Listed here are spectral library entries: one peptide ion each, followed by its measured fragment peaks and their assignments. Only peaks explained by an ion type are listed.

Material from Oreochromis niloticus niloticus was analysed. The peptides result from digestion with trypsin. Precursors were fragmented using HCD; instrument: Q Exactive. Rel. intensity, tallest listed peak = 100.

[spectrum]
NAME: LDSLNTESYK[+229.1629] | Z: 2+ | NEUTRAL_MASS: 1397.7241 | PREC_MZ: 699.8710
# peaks
102.056 5 E immonium, 136.076 11 Y immonium, 175.073 3 internal-DS-CO, 188.104 5 internal-NT-CO
198.088 9 internal-NT-H2O, 200.140 5 internal-LN-CO, 201.124 34 a2, 203.067 14 internal-DS
211.109 3 b2-H2O, 213.089 3 internal-TE-H2O, 216.098 21 internal-NT, 228.135 13 internal-LN
229.119 79 b2, 230.171 81 tag ion, 231.097 4 internal-TE, 288.156 4 a3
297.157 5 internal-SLN-H2O, 298.140 65 b3-H2O, 311.172 4 internal-LNT-H2O, 315.167 6 internal-SLN
316.151 60 b3, 329.183 2 internal-LNT, 376.277 89 y1, 411.226 7 b4-H2O
419.731 2 y5-H2O^2, 430.194 4 internal-DSLN, 476.750 4 y6-H2O^2, 477.244 5 y6-NH3^2
526.253 3 b5-NH3, 539.341 48 y2, 608.363 3 y3-H2O, 626.373 100 y3
737.405 11 y4-H2O, 755.416 52 y4, 838.452 7 y5-H2O, 856.464 43 y5
952.493 8 y6-H2O, 953.481 21 y6-NH3, 970.506 46 y6, 1083.586 3 y7
Probability correct: 0.99